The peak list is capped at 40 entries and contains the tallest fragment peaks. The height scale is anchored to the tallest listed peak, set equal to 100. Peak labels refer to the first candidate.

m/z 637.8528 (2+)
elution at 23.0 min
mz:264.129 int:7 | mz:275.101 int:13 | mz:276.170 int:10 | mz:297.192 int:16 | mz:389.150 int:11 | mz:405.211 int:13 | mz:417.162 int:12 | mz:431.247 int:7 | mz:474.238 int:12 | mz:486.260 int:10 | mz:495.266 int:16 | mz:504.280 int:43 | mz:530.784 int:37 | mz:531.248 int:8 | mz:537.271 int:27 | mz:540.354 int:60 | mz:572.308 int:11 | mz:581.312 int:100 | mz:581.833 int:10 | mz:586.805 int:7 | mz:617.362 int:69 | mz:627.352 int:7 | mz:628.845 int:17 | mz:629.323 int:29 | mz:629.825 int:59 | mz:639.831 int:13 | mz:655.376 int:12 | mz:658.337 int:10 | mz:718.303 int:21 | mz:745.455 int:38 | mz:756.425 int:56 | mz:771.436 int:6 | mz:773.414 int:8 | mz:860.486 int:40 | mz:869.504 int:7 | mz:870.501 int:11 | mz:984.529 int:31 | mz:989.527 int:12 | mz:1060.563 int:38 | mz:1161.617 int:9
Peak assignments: 276.170 (y2); 405.211 (y3); 417.162 (internal TAED); 486.260 (y4-H2O); 495.266 (y8²⁺); 504.280 (y4); 530.784 (y9²⁺); 572.308 (y10-H2O²⁺); 581.312 (y10²⁺); 617.362 (y5); 628.845 (precursor-H2O²⁺); 658.337 (b6); 745.455 (y6); 771.436 (b7); 860.486 (y7); 870.501 (b8); 989.527 (y8); 1060.563 (y9); 1161.617 (y10)
ID: ITAEDKIVETR (almost certain)
Elemental formula: C54H95N15O20
Calculated mass: 1273.6878 Da
Order not shown by the fragments: T10-R11

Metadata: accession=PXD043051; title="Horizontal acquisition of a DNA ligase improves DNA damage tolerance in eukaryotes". The biological material was derived from Adineta vaga. Conditions of this sample: material: whole animal soluble protein extract. Digestion: trypsin. Acquisition instrument: timsTOF Pro.